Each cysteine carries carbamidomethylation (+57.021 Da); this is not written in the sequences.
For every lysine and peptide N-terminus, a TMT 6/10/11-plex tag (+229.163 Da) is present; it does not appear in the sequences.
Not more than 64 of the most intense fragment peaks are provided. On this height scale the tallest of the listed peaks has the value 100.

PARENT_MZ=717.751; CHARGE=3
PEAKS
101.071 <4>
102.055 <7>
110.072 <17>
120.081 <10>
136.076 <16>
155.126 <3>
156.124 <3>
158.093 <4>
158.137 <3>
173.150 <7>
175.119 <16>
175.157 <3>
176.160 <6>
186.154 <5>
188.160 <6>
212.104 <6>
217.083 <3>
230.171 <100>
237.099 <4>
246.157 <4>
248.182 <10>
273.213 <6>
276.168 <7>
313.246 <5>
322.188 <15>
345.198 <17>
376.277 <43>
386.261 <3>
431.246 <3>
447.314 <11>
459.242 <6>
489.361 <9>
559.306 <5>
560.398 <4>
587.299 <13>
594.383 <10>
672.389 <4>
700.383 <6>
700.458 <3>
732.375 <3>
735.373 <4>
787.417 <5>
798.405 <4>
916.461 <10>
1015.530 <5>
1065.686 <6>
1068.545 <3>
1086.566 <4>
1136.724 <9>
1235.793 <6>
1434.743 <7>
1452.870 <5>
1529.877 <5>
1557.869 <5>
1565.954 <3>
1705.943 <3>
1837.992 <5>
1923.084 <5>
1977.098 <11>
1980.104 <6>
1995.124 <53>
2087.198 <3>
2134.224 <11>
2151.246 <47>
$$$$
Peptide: DNQLSEVANKFAK, 99%
Modifications: only the fixed ones
Calculated monoisotopic mass: 2150.2304 Da
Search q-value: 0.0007
From protein: Nucleolar and coiled-body phosphoprotein 1 (NOLC1, Q14978)
Residues: 24-36
Species: Homo sapiens
Neutral mass: 2150.231 Da
Stretches of unproven order: N9-K10
Matched peaks: immonium Q = 101.07 | immonium E = 102.06 | immonium F = 120.08 | tag ion = 230.17 | b1 = 345.20 | y1 = 376.28 | a2 = 431.25 | y2 = 447.31 | b2 = 459.24 | a3 = 559.31 | b3 = 587.30 | y3 = 594.38 | a4 = 672.39 | b4 = 700.38 | b5 = 787.42 | b6 = 916.46 | b7 = 1015.53 | y5 = 1065.69 | b8 = 1086.57 | y6 = 1136.72 | y7 = 1235.79 | a10 = 1529.88 | b10 = 1557.87 | precursor = 2151.25

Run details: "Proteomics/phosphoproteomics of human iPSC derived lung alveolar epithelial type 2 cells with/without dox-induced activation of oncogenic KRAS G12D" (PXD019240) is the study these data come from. In terms of species, the sample is from Homo sapiens. Experimental condition: strain: iPSC line with NKX2-1 GFP and SFTPC tdTomato reporters; material: iPSC-derived alveolar epithelial type 2 cells; genotype: doxycycline-inducible KRAS G12D in AAVS1; extract: whole proteome; tmt mix: doxycycline vs vehicle. Proteins were subjected to digestion with trypsin. The mass spectrometer was Q Exactive HF-X. Multiply charged fragments may be listed at their singly charged m/z, since the data were charge-deconvoluted.